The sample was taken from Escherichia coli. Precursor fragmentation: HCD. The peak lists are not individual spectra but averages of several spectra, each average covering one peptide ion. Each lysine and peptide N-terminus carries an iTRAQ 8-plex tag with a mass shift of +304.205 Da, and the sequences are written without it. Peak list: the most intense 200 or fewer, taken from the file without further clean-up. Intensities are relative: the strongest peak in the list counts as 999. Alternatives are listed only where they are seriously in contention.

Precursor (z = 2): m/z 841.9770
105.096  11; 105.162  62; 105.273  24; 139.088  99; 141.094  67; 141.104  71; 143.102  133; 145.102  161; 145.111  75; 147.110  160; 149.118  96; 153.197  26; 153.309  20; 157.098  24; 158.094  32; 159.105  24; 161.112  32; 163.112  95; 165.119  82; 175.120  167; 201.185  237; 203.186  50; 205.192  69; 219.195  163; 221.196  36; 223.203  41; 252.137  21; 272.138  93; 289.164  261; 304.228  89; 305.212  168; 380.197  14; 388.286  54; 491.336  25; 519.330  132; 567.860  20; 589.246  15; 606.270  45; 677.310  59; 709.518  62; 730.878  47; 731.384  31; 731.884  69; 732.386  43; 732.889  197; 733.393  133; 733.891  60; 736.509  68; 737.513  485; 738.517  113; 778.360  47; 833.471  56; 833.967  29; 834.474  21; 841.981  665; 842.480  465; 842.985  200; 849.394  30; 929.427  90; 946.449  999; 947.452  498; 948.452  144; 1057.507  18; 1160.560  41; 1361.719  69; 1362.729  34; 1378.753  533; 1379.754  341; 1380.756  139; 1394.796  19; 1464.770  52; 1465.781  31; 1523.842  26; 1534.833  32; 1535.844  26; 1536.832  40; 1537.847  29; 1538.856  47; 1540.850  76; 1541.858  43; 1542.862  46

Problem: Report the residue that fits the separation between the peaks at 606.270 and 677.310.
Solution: The residue matching the gap of 71.040 is alanine (A), residue mass 71.037.

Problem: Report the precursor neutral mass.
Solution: The calculation (m/z − 1.00728) × 2 returns 1681.939 Da.

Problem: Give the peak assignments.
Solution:
175.120  y1
289.164  y2
606.270  y5
677.310  y6
778.360  y7
849.394  y8
946.449  y9
737.513  b1
567.860  b6++
1394.796  b8
158.094  y1-NH3
272.138  y2-NH3
589.246  y5-NH3
929.427  y9-NH3
709.518  a1
833.471  parent-NH3++
841.981  parent++
305.212  intact tag
738.517  b1 isotope
833.967  parent-NH3++ isotope
834.474  parent-NH3++ 2nd isotope
842.480  parent++ isotope
842.985  parent++ 2nd isotope
947.452  y9 isotope
948.452  y9 2nd isotope

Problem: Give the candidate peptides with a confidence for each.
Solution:
1) KPATAGMENR [99%]